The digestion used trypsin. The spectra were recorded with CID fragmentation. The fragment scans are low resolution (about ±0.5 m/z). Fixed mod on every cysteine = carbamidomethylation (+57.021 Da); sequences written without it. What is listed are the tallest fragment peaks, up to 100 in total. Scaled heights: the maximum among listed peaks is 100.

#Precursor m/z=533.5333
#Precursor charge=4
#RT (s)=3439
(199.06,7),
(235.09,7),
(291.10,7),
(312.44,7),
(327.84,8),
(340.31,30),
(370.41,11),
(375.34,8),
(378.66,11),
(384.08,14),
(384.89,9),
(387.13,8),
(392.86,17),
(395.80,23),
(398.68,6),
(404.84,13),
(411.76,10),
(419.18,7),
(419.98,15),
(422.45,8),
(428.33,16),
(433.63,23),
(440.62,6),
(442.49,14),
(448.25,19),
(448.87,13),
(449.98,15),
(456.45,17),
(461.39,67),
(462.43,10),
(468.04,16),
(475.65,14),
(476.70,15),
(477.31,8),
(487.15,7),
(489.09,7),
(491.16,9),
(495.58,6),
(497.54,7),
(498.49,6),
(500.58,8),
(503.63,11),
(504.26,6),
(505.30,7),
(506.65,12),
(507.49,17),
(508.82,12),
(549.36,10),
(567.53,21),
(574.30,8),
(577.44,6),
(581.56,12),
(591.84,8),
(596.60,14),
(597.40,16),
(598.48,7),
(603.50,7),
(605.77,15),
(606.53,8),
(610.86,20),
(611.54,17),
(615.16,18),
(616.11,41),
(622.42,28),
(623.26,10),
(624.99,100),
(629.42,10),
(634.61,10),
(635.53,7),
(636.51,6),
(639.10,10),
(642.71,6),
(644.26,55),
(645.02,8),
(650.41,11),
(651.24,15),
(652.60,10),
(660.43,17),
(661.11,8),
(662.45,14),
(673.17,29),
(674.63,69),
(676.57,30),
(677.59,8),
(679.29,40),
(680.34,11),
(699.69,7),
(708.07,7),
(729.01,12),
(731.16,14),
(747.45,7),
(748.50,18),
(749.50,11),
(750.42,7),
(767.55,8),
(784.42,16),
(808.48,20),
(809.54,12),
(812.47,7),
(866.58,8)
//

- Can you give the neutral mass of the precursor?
  That works out to 2130.104 Da: (m/z − 1.00728) × 4.

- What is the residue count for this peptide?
  Residue count: 20.

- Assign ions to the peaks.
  {"291.10": "y3 +SGK", "428.33": "y4 +H", "622.42": "y6 +PP", "679.29": "y7 +G", "340.31": "y7++", "808.48": "y8 +E", "461.39": "y9++ +L", "567.53": "y11++ +VL", "624.99": "y12++ +S(fo)", "674.63": "y13++ +V", "731.16": "y14++ +L", "644.26": "y18+++", "574.30": "b5", "784.42": "b7 +PL", "392.86": "b7++", "442.49": "b8++ +V", "549.36": "b10++ +S(fo)V", "616.11": "y12-H2O++", "623.26": "y6 iso1", "680.34": "y7 iso1", "809.54": "y8 iso1"}

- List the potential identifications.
  1. NSDRTPLVS(fo)VLLEGPPHSGK | 0.85
2. something unlisted | 0.15

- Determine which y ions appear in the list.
  y3, y4, y6, y7, y8, y9, y11, y12, y13, y14 and y18.